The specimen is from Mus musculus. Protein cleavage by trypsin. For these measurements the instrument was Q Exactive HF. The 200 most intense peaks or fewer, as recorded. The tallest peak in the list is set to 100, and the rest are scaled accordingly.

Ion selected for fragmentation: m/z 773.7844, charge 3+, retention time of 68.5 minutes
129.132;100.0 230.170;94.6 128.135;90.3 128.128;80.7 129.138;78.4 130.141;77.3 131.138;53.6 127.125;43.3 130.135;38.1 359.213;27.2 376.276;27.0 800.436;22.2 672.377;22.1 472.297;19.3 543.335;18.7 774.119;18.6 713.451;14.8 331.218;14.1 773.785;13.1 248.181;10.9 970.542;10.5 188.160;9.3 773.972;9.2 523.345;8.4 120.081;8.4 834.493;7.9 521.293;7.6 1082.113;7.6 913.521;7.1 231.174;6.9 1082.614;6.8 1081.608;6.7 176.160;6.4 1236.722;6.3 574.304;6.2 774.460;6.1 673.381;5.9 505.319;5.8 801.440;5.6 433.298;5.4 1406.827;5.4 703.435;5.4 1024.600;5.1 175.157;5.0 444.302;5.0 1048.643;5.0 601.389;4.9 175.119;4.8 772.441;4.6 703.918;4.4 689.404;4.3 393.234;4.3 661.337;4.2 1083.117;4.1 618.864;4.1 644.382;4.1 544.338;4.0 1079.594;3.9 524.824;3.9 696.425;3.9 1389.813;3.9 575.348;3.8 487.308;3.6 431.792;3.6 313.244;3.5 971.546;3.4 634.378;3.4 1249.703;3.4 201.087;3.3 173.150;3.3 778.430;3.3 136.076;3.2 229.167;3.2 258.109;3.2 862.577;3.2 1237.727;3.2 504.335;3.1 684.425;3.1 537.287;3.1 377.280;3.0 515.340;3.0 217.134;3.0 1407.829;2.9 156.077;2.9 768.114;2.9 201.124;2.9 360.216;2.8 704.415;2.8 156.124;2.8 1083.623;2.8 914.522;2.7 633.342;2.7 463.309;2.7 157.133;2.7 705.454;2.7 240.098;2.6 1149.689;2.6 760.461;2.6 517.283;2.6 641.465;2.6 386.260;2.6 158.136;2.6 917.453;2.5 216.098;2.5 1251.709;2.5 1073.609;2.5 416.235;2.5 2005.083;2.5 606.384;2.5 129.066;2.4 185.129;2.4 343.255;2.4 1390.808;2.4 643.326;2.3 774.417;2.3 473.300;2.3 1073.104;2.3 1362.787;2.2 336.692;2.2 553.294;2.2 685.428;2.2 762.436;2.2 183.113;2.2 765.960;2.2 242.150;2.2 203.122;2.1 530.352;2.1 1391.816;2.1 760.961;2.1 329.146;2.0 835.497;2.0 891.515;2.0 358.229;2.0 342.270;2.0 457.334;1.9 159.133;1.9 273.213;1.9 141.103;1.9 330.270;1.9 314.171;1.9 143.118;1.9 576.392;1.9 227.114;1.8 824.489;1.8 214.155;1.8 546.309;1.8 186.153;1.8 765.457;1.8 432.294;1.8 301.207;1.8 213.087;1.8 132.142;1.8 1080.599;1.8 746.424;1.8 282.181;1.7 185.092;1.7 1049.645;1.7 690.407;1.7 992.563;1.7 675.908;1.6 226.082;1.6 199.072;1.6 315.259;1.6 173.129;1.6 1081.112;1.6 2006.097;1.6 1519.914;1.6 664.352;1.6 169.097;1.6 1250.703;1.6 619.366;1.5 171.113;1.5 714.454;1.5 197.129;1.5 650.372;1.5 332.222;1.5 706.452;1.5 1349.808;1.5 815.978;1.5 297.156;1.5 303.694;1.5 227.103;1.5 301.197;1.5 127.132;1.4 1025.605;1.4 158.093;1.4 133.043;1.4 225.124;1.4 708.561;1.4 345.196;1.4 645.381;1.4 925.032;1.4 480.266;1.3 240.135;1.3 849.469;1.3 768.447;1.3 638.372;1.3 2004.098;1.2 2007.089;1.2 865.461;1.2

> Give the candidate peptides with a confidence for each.
(+229.16)-ELAEQLGLSTGEK(+229.16)EK(+229.16) 99%

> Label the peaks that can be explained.
reporter ion 127.125, reporter ion 127.132, reporter ion 128.128, reporter ion 128.135, reporter ion 129.132, reporter ion 129.138, reporter ion 130.135, reporter ion 130.141, reporter ion 131.138, reporter ion+i 132.142, intact tag 230.170, intact tag+i 231.174, int LAE 314.171, int AEQ 329.146, a1 331.218, a1+i 332.222, b1 359.213, b1+i 360.216, y1 376.276, y1+i 377.280, y3^2 431.792, y3^2+i 432.294, a2 444.302, b2 472.297, b2+i 473.300, y2-18 487.308, y2 505.319, a3 515.340, y5^2 524.824, b3 543.335, b3+i 544.338, y6^2 575.348, y7^2 618.864, y7^2+i 619.366, a4 644.382, int TGEK(+229.16) 645.381, b4 672.377, b4+i 673.381, y9^2 703.918, y9^2+i 704.415, y10^2 760.461, y10^2+i 760.961, prec-17^3 768.114, prec-17^3+i 768.447, a5 772.441, prec^3 773.785, prec^3+i 774.119, prec^3+2i 774.460, b5 800.436, b5+i 801.440, y11-17^2 815.978, y11^2 824.489, y3 862.577, b6 913.521, b6+i 914.522, b7 970.542, b7+i 971.546, y5 1048.643, y5+i 1049.645, y6 1149.689, y7 1236.722, y7+i 1237.727, y8 1349.808, y9-17 1389.813, y9-17+i 1390.808, y9-17+2i 1391.816, y9 1406.827, y9+i 1407.829, y10 1519.914
Looks chimeric with: (+229.16)-ATDFVVPGPGK(+229.16), charge 2, m/z 773.46; its peaks: y2 433.298, b3 517.283, y3 530.352, b4 664.352, y5 684.425